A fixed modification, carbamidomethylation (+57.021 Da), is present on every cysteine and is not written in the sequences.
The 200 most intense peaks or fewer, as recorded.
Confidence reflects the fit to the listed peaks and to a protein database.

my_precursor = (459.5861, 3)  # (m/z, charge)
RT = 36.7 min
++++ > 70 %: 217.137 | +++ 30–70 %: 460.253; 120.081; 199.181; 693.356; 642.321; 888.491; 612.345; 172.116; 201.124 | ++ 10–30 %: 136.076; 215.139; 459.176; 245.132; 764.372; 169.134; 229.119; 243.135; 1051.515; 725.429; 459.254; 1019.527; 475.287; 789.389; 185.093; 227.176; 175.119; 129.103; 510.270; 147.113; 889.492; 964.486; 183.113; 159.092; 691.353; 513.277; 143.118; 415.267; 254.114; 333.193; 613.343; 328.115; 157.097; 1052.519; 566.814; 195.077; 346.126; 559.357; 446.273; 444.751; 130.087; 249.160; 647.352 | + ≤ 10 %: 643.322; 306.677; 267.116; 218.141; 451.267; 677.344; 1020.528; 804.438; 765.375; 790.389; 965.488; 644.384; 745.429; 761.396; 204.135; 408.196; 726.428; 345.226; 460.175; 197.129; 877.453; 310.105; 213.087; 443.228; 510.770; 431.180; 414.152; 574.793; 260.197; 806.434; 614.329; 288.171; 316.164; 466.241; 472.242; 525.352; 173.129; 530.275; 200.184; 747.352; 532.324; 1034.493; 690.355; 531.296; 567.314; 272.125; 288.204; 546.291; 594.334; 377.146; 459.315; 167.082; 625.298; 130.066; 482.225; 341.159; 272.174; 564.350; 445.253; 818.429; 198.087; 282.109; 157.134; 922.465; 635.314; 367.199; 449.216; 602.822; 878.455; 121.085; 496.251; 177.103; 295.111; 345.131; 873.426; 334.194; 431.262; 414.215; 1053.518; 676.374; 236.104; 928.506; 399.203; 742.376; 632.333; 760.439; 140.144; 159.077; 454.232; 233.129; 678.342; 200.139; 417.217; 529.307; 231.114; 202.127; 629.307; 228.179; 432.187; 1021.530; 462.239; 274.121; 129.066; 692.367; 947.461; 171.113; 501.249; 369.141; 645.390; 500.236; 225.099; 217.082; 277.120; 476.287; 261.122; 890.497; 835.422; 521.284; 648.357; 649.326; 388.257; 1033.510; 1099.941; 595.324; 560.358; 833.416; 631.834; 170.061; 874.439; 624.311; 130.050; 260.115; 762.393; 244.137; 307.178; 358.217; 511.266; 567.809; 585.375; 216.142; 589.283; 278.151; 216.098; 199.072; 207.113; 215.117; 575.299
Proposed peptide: MILMYIHSQLK
Posterior probability: 99%
Modifications: none
Chemical formula: C63H105N15O15S2
Error: +0.6 ppm
Matched intensity: 26%
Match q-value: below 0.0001
From protein: Choline transporter-like protein 1 (SLC44A1, Q8WWI5)
Protein positions: 458-468
Neutral mass: 1375.736 Da
Annotation: y1 = 147.113 | y2 = 260.197 | y3 = 388.257 | y4 = 475.287 | y5 = 612.345 | y5^2 = 306.677 | y6 = 725.429 | y7 = 888.491 | y7^2 = 444.751 | y8 = 1019.527 | y8^2 = 510.270 | y9^2 = 566.814 | b2 = 245.132 | b3 = 358.217 | y1-H2O = 129.103 | y1-NH3 = 130.087 | y5-H2O = 594.334 | y5-NH3 = 595.324 | a2 = 217.137 | int LMY = 408.196 | int YIH = 414.215 | int IHSQ = 466.241 | int YIHS = 501.249 | immonium Y = 136.076 | a2+i = 218.141 | y5^2+i = 307.178 | y7^2+i = 445.253 | y4+i = 476.287 | y8^2+i = 510.770 | y9^2+i = 567.314 | y5+i = 613.343 | y6+i = 726.428 | y7+i = 889.492 | y7+2i = 890.497 | y8+i = 1020.528 | y8+2i = 1021.530

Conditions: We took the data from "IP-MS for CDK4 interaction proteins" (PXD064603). The specimen is from Homo sapiens. Recorded for this sample: strain: HEK-293T; material: cells; genotype: Flag-CDK4 overexpression; treatment: anti-Flag immunoprecipitation; time: 48 h after transfection; extract: Flag M2-agarose pull-down, SDS-PAGE. Protease for the digest: trypsin. MS instrument: Orbitrap Fusion Lumos | fragmentation: HCD.